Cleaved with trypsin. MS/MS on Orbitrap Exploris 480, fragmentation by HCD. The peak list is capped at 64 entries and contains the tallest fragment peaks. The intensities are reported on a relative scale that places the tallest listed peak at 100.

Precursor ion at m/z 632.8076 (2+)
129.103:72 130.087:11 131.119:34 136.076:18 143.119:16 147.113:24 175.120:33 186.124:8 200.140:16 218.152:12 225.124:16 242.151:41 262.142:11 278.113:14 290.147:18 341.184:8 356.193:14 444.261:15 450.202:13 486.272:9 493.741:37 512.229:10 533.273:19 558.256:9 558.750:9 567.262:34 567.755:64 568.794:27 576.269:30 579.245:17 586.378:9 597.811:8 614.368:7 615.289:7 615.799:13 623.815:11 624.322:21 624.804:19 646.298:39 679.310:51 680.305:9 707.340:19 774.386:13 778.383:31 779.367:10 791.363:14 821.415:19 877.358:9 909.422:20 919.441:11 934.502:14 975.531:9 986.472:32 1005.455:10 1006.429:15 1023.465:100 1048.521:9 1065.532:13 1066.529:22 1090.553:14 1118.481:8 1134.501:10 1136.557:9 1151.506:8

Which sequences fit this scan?
IQNMAKEGMDK
Certainty: 0.99

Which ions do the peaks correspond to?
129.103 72 y1-18
130.087 11 y1-17
131.119 34 unassigned
136.076 18 unassigned
143.119 16 unassigned
147.113 24 y1
175.120 33 unassigned
186.124 8 unassigned
200.140 16 unassigned
218.152 12 unassigned
225.124 16 b2-17
242.151 41 b2
262.142 11 y2
278.113 14 unassigned
290.147 18 unassigned
341.184 8 unassigned
356.193 14 b3
444.261 15 unassigned
450.202 13 y4
486.272 9 unassigned
493.741 37 unassigned
512.229 10 y9^2
533.273 19 unassigned
558.256 9 unassigned
558.750 9 unassigned
567.262 34 y10-18^2
567.755 64 y10-17^2
568.794 27 unassigned
576.269 30 y10^2
579.245 17 y5
586.378 9 unassigned
597.811 8 unassigned
614.368 7 unassigned
615.289 7 unassigned
615.799 13 unassigned
623.815 11 unassigned
624.322 21 unassigned
624.804 19 unassigned
646.298 39 unassigned
679.310 51 unassigned
680.305 9 unassigned
707.340 19 y6
774.386 13 unassigned
778.383 31 y7
779.367 10 unassigned
791.363 14 unassigned
821.415 19 unassigned
877.358 9 unassigned
909.422 20 y8
919.441 11 unassigned
934.502 14 unassigned
975.531 9 unassigned
986.472 32 unassigned
1005.455 10 y9-18
1006.429 15 y9-17
1023.465 100 y9
1048.521 9 unassigned
1065.532 13 unassigned
1066.529 22 unassigned
1090.553 14 unassigned
1118.481 8 unassigned
1134.501 10 y10-17
1136.557 9 unassigned
1151.506 8 y10

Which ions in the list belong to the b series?
b2 and b3.

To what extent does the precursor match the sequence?
+4.3 ppm, based on a calculated m/z of 632.8048.